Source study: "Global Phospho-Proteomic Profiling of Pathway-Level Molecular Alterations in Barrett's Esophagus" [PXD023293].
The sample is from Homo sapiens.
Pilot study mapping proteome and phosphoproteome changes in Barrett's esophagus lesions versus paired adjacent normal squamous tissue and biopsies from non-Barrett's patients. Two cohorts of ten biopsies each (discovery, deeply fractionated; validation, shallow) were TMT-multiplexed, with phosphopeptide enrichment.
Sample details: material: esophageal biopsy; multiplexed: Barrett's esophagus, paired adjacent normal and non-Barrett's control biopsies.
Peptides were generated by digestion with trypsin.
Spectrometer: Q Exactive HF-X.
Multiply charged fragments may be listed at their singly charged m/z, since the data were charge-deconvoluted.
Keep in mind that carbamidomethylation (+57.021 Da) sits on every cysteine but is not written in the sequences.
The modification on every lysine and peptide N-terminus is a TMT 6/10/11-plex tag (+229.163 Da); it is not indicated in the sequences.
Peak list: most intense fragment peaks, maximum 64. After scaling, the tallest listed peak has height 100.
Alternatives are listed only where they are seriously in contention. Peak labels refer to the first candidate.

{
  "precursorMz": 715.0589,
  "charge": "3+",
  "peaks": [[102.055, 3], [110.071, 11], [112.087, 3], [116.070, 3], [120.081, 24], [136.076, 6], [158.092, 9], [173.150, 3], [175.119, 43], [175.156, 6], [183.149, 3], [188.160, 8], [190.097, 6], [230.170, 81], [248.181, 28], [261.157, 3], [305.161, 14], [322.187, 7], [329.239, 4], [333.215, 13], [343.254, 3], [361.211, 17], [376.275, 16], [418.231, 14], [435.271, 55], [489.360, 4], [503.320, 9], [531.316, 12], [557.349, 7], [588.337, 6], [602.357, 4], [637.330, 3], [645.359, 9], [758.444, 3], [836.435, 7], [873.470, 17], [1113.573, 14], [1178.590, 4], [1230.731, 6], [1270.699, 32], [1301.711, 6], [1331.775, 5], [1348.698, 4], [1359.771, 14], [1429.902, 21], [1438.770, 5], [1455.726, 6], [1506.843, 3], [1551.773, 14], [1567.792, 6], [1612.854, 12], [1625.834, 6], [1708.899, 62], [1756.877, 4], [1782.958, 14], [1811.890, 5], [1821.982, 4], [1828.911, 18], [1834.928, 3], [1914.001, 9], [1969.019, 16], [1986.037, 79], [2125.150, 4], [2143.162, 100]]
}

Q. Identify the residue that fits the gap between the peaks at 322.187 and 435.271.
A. Observed difference: 113.084. Matching residue: leucine or isoleucine (L/I). Residue mass: 113.084.

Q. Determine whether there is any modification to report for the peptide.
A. The answer is no.

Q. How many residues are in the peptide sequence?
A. Its length is 15 residues.

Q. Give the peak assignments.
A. y1 +R = 175.119 | y2 +F = 322.187 | y3 +I = 435.271 | y5 +SD = 637.330 | y8 +KEF = 1270.699 | y12 = 1612.854 | y14 +GI = 1782.958 | b1 +M = 361.211 | b2 +G = 418.231 | b3 +I = 531.316 | b4 +G = 588.337 | b5 +G = 645.359 | b6 +L = 758.444 | b7 +D = 873.470 | b8 +K = 1230.731 | b9 +E = 1359.771 | b10 +F = 1506.843 | b12 +SD = 1708.899 | b13 +I = 1821.982 | y1-NH3 = 158.092 | y2-NH3 = 305.161 | a1 = 333.215 | a3 = 503.320 | a9 = 1331.775 | parent = 2143.162 | immonium E = 102.055 | immonium R-NH3 = 112.087 | immonium F = 120.081 | intact tag = 230.170

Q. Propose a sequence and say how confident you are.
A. MGIGGLDKEFSDIFR
Probability: 99%
Also possible: none

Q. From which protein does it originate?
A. Vesicle-fusing ATPase (NSF, P46459), residues 218 to 232.

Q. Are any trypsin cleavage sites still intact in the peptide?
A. No cut occurred after K8, so the count is 1.

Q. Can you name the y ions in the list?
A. y1, y2, y3, y5, y8, y12 and y14.

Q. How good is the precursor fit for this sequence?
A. By calculation the m/z is 715.0589, which means an error of 0.0 ppm.